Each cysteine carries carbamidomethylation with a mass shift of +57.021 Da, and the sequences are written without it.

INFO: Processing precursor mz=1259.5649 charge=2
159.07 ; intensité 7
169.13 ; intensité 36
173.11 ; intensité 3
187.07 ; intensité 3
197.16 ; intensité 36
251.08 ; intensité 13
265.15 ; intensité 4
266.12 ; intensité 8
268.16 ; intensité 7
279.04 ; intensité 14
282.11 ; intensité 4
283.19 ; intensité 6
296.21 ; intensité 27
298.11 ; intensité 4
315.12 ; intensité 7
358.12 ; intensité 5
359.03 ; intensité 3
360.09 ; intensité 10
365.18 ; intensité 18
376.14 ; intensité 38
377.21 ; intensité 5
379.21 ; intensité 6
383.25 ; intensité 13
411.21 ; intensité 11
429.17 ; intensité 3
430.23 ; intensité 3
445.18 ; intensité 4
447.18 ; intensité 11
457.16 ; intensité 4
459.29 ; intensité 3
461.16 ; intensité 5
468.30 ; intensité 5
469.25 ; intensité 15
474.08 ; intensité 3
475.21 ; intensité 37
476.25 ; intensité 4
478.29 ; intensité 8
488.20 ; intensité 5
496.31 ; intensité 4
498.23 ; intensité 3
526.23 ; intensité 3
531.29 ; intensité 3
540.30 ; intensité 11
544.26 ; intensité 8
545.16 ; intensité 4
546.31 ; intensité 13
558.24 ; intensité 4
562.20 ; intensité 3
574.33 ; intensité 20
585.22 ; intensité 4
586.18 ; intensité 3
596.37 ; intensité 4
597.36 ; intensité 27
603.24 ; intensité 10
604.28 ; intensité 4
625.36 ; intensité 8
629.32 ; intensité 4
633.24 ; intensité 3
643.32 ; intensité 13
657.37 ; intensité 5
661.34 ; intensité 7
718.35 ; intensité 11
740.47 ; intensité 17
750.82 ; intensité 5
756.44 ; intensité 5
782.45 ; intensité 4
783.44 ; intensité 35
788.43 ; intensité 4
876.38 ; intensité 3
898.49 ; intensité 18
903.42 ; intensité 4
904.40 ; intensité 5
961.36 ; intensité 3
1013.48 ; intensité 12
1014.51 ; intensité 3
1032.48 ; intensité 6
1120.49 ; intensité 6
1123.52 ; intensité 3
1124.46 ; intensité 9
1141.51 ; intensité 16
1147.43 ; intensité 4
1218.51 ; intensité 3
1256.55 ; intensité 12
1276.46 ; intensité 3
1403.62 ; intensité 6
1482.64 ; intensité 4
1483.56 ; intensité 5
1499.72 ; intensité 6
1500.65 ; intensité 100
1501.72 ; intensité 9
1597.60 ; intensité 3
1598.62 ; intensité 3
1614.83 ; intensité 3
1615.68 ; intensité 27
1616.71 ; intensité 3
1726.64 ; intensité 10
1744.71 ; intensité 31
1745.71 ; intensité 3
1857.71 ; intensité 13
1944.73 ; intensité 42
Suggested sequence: DYPVVSIEDPFDQDDWGAWQK[Label:13C(6)15N(2)], near certain
Modified residues: a heavy SILAC label on K21 | Elemental formula: C109[13C]6H156N24[15N]2O38 | Monoisotopic mass: 2517.1216 Da | Error: -2.5 ppm | Share of listed intensity explained: 64% | Cleavages seen: 18 of 20 | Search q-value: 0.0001 | Source protein: Alpha-enolase (ENO1, P06733)
Peaks accounted for: 159.07 is immonium W; 251.08 is a2; 265.15 is y2-H2O; 266.12 is y2-NH3; 279.04 is b2; 283.19 is y2; 358.12 is b3-H2O; 376.14 is b3; 377.21 is b3+i; 447.18 is a4; 457.16 is b4-H2O; 469.25 is y3; 475.21 is b4; 476.25 is b4+i; 540.30 is y4; 546.31 is a5; 574.33 is b5; 597.36 is y5; 633.24 is a6; 643.32 is b6-H2O; 661.34 is b6; 750.82 is y12²⁺; 756.44 is b7-H2O; 783.44 is y6; 898.49 is y7; 903.42 is b8; 1013.48 is y8; 1014.51 is y8+i; 1120.49 is y19²⁺; 1123.52 is y9-H2O; 1124.46 is y9-NH3; 1141.51 is y9; 1256.55 is y10; 1403.62 is y11; 1482.64 is y12-H2O; 1483.56 is y12-NH3; 1500.65 is y12; 1501.72 is y12+i; 1597.60 is y13-H2O; 1615.68 is y13; 1616.71 is y13+i; 1726.64 is y14-H2O; 1744.71 is y14; 1745.71 is y14+i; 1857.71 is y15; 1944.73 is y16

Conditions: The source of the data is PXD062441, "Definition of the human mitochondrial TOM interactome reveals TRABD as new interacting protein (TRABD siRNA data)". The sample comes from Homo sapiens. Experimental condition: strain: HEK293 Flp-In T-REx; material: whole cell lysate; medium: SILAC DMEM high glucose with 10% dialyzed FBS; time: 72 h after siRNA transfection; silac mix: TRABD siRNA versus non-targeting siRNA. Digested with trypsin. The fragmentation method was HCD, and the measurements were made on Orbitrap Ascend. Low-resolution MS/MS; allow 0.5 m/z on fragment masses.